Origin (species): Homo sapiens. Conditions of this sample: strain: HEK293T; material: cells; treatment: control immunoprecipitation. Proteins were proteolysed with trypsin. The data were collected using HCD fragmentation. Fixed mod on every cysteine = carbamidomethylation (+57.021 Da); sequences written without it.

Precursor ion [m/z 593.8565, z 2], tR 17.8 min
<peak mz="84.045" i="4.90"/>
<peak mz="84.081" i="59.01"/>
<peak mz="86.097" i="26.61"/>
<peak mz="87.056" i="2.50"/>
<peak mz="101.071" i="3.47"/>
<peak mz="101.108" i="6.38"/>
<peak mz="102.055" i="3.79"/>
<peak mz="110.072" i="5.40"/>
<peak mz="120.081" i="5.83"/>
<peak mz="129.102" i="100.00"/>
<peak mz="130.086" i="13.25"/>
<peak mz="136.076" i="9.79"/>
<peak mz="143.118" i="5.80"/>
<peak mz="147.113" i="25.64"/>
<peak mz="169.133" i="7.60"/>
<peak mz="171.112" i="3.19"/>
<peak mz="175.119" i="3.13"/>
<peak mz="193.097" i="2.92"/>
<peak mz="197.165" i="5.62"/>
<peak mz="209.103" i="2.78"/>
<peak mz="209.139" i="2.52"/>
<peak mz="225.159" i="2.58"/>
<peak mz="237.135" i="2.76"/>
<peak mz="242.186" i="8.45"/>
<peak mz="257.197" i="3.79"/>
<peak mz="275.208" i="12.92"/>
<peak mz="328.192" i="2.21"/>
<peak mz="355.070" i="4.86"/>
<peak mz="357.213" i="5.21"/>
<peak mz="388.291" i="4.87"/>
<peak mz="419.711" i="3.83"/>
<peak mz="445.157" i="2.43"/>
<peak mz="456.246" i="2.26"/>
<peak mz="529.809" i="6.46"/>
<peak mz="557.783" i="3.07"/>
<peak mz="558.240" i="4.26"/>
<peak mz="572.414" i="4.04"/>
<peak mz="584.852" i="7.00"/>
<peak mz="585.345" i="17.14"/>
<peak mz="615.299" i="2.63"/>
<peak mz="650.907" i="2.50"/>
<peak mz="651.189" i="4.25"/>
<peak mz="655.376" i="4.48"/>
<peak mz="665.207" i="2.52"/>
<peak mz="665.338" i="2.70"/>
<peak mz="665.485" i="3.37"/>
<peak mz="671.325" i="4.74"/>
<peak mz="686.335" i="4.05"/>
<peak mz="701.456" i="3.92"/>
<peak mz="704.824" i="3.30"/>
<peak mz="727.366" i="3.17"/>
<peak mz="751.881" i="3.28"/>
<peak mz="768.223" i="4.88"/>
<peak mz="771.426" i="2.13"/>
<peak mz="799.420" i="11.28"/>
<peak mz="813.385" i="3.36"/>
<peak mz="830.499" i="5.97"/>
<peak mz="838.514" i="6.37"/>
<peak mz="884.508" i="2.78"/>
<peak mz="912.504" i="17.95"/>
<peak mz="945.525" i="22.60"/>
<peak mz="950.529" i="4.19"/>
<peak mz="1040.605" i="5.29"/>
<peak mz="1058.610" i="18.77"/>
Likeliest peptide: KLDEEALLKK, 99%
Molecular formula: C53H95N13O17 | Theoretical neutral mass: 1185.6969 Da | Precursor mass error: +1.3 ppm | Matched intensity: 75% | Protein: U4/U6.U5 tri-snRNP-associated protein 1 (SART1, O43290) | Location: 749-758 | Taxon: Homo sapiens | Observed mass: 1185.698 Da
Fragment ions:
147.113: y1
275.208: y2
388.291: y3
572.414: y5
701.456: y6
830.499: y7
945.525: y8
1058.610: y9
529.809: y9^2+
242.186: b2
357.213: b3
615.299: b5
686.335: b6
799.420: b7
912.504: b8
1040.605: b9
129.102: y1-H2O
130.086: y1-NH3
257.197: y2-H2O
225.159: b2-NH3
101.108: a1
771.426: a7
884.508: a8
584.852: precursor-H2O^2+
585.345: precursor-NH3^2+
445.157: int(DEEA)
84.045: immonium E-H2O
84.081: immonium K-NH3
86.097: immonium L/I
102.055: immonium E